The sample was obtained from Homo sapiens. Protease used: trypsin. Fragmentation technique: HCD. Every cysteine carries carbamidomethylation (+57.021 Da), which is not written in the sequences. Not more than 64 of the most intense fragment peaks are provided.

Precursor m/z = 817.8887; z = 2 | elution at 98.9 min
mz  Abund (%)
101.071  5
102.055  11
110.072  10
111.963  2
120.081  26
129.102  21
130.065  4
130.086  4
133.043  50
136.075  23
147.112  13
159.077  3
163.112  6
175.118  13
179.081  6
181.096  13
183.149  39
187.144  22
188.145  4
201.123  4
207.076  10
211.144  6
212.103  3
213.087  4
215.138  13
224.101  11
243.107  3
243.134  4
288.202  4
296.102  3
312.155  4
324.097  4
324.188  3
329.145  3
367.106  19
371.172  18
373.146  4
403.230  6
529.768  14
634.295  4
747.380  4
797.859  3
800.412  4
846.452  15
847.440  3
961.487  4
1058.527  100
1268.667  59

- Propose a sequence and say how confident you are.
    [Carbamyl]-YCPIPDVLCELGR	0.98

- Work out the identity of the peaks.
  immonium E = 102.055, immonium C(cam) = 133.043, immonium Y = 136.075, y1 = 175.118, a1 = 179.081, int PI-CO = 183.149, b1 = 207.076, int PI = 211.144, int PD = 213.087, int EL-CO = 215.138, int EL = 243.134, int PDV = 312.155, b2 = 367.106, int CPI = 371.172, y9 2+ = 529.768, y5 = 634.295, y6 = 747.380, y7 = 846.452, y8 = 961.487, y9 = 1058.527, y11 = 1268.667

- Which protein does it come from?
  Peroxisomal bifunctional enzyme (EHHADH, Q08426), residues 558 to 570.

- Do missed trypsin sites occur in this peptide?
  There are none.